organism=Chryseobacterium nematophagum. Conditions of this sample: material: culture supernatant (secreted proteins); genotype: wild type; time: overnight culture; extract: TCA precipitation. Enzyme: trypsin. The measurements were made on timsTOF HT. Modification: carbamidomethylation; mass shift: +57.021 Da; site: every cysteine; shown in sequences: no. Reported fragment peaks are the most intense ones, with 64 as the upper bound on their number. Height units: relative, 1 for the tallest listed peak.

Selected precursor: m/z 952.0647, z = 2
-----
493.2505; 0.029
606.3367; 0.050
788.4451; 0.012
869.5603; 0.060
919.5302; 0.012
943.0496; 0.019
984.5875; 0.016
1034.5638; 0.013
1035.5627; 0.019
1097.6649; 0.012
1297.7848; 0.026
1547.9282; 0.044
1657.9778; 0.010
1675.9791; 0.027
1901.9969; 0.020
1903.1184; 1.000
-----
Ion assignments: 1903.1184 is precursor | 869.5603 is y8 | 606.3367 is b5 | 1547.9282 is y14 | 493.2505 is b4 | 1675.9791 is y15 | 1297.7848 is y12 | 943.0496 is precursor-H2O²⁺ | 984.5875 is y9 | 1034.5638 is b9 | 788.4451 is b7-H2O | 1097.6649 is y10 | 919.5302 is b8 | 1657.9778 is y15-H2O
Putative peptide: NIQHISIIDPTGIVVKR
Probability: 85%
Other contenders: NIQHLSIIDPTGIVVKR (5%)
The I/L forms fit the peaks equally well.
Chemical formula: C85H147N25O24
Monoisotopic mass: 1902.1051 Da
Mass error: +5.1 ppm
Intensity explained: 97%
Backbone bonds with an ion: 7 of 16
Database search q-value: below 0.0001
Order taken from the database: N1-I2, S6-I7, P10-R17